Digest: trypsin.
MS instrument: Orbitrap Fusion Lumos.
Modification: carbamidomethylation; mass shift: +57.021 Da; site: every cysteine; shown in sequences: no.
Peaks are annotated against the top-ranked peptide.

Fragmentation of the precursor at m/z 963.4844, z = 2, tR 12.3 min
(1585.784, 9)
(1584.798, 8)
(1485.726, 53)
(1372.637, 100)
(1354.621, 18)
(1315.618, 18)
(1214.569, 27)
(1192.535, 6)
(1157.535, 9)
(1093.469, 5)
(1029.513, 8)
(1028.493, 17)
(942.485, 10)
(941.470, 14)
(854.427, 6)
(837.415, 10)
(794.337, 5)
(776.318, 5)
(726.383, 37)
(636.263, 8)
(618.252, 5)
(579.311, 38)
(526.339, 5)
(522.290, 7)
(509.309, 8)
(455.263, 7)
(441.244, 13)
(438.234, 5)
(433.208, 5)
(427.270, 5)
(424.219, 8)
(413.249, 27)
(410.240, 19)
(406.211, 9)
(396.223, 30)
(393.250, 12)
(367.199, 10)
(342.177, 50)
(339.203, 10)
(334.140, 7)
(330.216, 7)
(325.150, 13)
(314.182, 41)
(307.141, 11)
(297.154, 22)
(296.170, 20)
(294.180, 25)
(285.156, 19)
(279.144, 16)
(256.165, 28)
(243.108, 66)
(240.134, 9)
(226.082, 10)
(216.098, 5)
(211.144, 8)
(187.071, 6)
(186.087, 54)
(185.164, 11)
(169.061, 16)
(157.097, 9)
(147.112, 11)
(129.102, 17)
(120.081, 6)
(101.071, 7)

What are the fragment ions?
101.07 (imm(Q)), 120.08 (imm(F)), 129.10 (y1-H2O), 147.11 (y1), 157.10 (int. GV), 169.06 (b2-NH3), 186.09 (b2), 187.07 (int. GE), 216.10 (int. SQ), 226.08 (b3-NH3), 243.11 (b3), 256.17 (int. GVV), 285.16 (int. QGV), 294.18 (y2), 314.18 (a4), 325.15 (b4-NH3), 334.14 (int. FGE), 342.18 (b4), 393.25 (y3), 413.25 (a5), 424.22 (b5-NH3), 433.21 (int. FGEV), 441.24 (b5), 522.29 (y4), 579.31 (y5), 726.38 (y6), 837.42 (y7-NH3), 941.47 (y8), 1028.49 (y9), 1157.54 (y10), 1214.57 (y11), 1315.62 (y12), 1354.62 (y13-H2O), 1372.64 (y13), 1485.73 (y14), 1584.80 (y15)

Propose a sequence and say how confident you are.
GQGVVIGTGESSQFGEVFK 99%

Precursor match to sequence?
The expected m/z is 963.4838, making the error +0.6 ppm.

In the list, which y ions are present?
y1, y2, y3, y4, y5, y6, y8, y9, y10, y11, y12, y13, y14 and y15.

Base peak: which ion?
m/z 1372.637 = y13; the last 13 residues (GTGESSQFGEVFK), charge 1+.

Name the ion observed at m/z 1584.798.
The peak at m/z 1584.798 comes from y15, that is, the last 15 residues (VIGTGESSQFGEVFK), charge 1+.